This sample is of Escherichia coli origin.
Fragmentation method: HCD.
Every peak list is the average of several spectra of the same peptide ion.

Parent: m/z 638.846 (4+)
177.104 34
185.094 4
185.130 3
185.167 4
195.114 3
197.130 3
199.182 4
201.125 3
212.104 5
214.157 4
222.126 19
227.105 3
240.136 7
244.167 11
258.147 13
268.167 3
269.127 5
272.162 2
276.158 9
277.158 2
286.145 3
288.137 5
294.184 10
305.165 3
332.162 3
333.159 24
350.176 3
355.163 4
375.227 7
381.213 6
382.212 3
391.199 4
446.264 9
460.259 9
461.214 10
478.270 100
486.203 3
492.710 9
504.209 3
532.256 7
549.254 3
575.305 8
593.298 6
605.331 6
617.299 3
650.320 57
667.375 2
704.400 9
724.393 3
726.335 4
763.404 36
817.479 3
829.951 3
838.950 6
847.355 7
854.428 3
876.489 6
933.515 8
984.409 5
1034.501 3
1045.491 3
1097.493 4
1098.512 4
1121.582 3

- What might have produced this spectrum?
  (cam)-FQQAGHKPVALVGGATGLIGDPSFK, 0.99

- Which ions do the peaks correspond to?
  a1: 177.104
internal PS: 185.094
internal AL: 185.130
internal PV: 197.130
internal PVA: 268.167
internal TGL: 272.162
y2-NH3: 277.158
internal IGD: 286.145
y2: 294.184
a2: 305.165
internal PSF: 332.162
b2: 333.159
b6-NH3++: 355.163
y3: 381.213
y7++: 382.212
y4-H2O: 460.259
b3: 461.214
y4: 478.270
b4: 532.256
y5: 593.298
y6: 650.320
b12++: 667.375
b14++: 724.393
b6: 726.335
y7: 763.404
b17-H2O++: 829.951
b17++: 838.950
b7: 854.428
y8: 876.489
y9: 933.515
b10: 1121.582

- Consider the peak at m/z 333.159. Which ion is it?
  m/z 333.159: b2, the first 2 residues (FQ), charge 1+.